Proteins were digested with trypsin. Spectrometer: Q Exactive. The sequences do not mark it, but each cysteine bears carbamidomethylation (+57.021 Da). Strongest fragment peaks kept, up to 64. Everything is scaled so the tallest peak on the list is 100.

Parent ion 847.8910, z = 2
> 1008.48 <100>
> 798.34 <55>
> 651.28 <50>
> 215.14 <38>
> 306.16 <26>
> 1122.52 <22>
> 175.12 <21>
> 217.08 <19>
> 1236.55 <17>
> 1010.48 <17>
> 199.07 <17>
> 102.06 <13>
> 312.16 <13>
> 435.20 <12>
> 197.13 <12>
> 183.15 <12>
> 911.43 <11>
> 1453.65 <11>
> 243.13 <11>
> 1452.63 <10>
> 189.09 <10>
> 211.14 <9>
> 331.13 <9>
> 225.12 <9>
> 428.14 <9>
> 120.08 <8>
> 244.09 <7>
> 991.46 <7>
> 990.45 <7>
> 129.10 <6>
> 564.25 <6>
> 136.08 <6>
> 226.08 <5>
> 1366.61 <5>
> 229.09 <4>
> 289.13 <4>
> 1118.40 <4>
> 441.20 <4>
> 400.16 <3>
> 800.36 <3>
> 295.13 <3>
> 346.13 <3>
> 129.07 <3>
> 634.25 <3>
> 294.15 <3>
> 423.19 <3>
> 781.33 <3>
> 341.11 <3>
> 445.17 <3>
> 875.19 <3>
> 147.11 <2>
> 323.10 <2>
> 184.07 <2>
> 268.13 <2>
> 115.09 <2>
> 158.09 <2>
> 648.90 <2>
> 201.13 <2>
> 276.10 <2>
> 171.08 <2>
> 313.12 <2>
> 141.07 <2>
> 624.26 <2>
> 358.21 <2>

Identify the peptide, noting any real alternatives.
1. ELSENNPLFSEEMR - confident

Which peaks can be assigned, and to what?
mz,ion
102.06,a1
120.08,imm F
158.09,y1-NH3
175.12,y1
183.15,int. PL-CO
189.09,int. SE-CO
199.07,int. SE-H2O
201.13,int. LS
211.14,int. PL
215.14,a2
217.08,int. SE
225.12,b2-H2O
226.08,int. EN-H2O
229.09,int. NN
243.13,b2
244.09,int. EN
289.13,y2-NH3
306.16,y2
312.16,b3-H2O
313.12,int. SEN-H2O
331.13,int. SEN
346.13,int. SEE
358.21,int. PLF
435.20,y3
441.20,b4-H2O
445.17,int. SENN
564.25,y4
634.25,y5-NH3
651.28,y5
781.33,y6-NH3
798.34,y6
911.43,y7
991.46,y8-NH3
1008.48,y8
1122.52,y9
1236.55,y10
1452.63,y12